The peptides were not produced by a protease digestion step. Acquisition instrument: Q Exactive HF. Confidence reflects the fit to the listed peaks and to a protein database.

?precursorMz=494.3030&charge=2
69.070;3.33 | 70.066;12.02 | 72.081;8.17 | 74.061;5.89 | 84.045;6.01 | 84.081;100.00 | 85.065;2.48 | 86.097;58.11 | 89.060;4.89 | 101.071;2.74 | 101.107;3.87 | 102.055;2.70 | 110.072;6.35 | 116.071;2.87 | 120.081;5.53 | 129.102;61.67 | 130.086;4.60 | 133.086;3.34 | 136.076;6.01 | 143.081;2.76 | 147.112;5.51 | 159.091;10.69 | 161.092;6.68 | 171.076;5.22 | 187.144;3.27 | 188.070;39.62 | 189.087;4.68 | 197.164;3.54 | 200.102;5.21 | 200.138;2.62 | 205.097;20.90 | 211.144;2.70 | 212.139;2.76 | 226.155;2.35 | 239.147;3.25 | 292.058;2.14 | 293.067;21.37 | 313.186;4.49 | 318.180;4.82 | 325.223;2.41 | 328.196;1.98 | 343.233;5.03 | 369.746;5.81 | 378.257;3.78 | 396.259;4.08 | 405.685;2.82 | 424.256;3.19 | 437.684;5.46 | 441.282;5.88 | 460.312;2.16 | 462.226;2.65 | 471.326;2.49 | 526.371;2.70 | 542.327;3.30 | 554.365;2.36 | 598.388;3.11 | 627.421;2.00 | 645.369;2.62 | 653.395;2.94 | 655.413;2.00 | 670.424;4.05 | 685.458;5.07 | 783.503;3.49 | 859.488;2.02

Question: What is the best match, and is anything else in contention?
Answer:
1) KTIKAQIW (prob. 99%)

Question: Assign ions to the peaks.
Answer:
84.081  imm. K-NH3
86.097  imm. L/I
205.097  y(1)
159.091  imm. W
84.045  imm. Q-NH3
74.061  imm. T
441.282  internal IKAQ
343.233  b(3)
318.180  y(2)
313.186  internal AQI
670.424  b(6)
101.107  a(1)
783.503  b(7)
653.395  b(6)-NH3
212.139  b(2)-H2O
101.071  imm. Q
645.369  y(5)
471.326  b(4)
325.223  b(3)-H2O
328.196  internal KAQ

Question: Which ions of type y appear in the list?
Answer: y1, y2 and y5.

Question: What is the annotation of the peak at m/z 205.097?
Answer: m/z: 205.097 | Ion: y(1) | Description: the last residue (W), charge 1+